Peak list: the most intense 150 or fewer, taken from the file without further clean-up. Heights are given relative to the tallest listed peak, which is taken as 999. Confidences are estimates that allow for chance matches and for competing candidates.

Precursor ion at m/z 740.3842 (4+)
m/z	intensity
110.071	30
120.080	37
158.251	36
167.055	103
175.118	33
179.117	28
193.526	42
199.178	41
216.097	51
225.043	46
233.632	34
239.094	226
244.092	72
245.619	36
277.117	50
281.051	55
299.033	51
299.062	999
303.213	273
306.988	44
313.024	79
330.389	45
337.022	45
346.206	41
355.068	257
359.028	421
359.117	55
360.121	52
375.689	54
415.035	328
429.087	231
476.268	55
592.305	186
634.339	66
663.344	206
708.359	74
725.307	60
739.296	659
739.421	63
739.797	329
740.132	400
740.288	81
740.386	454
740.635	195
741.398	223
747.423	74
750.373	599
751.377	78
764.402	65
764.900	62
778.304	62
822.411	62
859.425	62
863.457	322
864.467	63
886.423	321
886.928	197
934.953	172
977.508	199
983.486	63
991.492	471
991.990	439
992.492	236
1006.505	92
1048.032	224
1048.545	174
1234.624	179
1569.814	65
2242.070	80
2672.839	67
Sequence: LPGHAGSINEVAFHPDEPIIISASSDKR via the M+1 peak, 90%
Mods: none | Calculated monoisotopic mass: 2956.5043 Da | Explained intensity: 45% | Backbone bonds with an ion: 10 of 27 | From protein: U5 small nuclear ribonucleoprotein 40 kDa protein (SNRNP40, Q96DI7) | Organism: Homo sapiens | Stretches of unproven order: L1-A5, G6-E17, S24-D26
Matched peaks: 110.07 -> imm H; 120.08 -> imm F; 175.12 -> y1; 216.10 -> internal AGS; 303.21 -> y2; 375.69 -> y7^2; 476.27 -> b5; 592.31 -> y5; 663.34 -> y6; 740.13 -> prec^4; 740.39 -> prec^4 isotope; 740.64 -> prec^4 2nd isotope; 750.37 -> y7; 751.38 -> y7 isotope; 863.46 -> y8; 864.47 -> y8 isotope; 886.42 -> b17^2; 886.93 -> b17^2 isotope; 934.95 -> b18^2; 991.49 -> b19^2; 991.99 -> b19^2 isotope; 992.49 -> b19^2 2nd isotope; 1048.03 -> b20^2

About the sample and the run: Organism of origin: Homo sapiens. The enzyme used for digestion was trypsin. Fragmentation = HCD.